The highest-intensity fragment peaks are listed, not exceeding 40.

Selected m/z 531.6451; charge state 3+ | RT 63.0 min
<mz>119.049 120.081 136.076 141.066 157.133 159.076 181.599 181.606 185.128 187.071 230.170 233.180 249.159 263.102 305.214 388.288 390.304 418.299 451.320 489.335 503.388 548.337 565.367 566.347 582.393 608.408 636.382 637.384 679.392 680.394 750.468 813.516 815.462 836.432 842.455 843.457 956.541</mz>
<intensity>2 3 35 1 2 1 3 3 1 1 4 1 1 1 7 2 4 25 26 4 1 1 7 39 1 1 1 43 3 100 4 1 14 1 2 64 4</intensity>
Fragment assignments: 680.394: b3, 843.457: b4, 637.384: y3, 566.347: y2, 136.076: imm. Y, 451.320: y1, 418.299: b1, 815.462: a4, 565.367: b2, 305.214: tag ion, 390.304: a1, 750.468: y4, 956.541: b5, 120.081: imm. F, 157.133: internal LA-CO, 187.071: internal AD, 548.337: y2-H2O, 263.102: internal FD, 185.128: internal LA, 159.076: internal AD-CO
Assignment: (tmtpro)-LFDYLADK(tmtpro)
Confidence in the match: 99%
Formula: C63[13C]14H119N11[15N]4O20
Mass error: +1.7 ppm
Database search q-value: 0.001
Neutral mass: 1591.913 Da
Termini: one end was not made by the enzyme

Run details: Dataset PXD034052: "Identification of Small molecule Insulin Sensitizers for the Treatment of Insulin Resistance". The sample was obtained from Mus musculus. Sample conditions: multiplex: pooled TMTpro-16plex channels of mixed experimental conditions. enzyme=trypsin. Instrument: Orbitrap Eclipse; fragmentation: HCD.